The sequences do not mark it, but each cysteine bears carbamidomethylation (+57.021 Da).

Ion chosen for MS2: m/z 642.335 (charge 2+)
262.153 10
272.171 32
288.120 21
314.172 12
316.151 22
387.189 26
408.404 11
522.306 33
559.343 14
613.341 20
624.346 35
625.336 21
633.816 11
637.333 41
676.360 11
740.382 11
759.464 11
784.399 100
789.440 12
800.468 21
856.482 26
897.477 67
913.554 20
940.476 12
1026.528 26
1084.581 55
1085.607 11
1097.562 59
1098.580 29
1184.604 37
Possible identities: {"VSAEIFDFLSR": "very high, 99%"}
Modified residues: none
Chemical formula: C59H90N14O18
Intensity explained: 54%
Bond coverage: 8 of 10
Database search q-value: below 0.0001
Observed mass: 1282.655 Da
Peak labels: 262.15 [y(2)]; 288.12 [int. SAE]; 314.17 [int. AEI]; 387.19 [b(4)]; 522.31 [y(4)]; 633.82 [prec-NH3^2+]; 637.33 [y(5)]; 784.40 [y(6)]; 897.48 [y(7)]; 1026.53 [y(8)]; 1097.56 [y(9)]; 1184.60 [y(10)]

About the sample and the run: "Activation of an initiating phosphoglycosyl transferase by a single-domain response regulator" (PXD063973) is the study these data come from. In terms of species, the sample is from Myxococcus xanthus DK 1622. Enzymatic digestion was performed using trypsin. Tandem mass spectra were obtained on Orbitrap Exploris 480 by means of HCD fragmentation.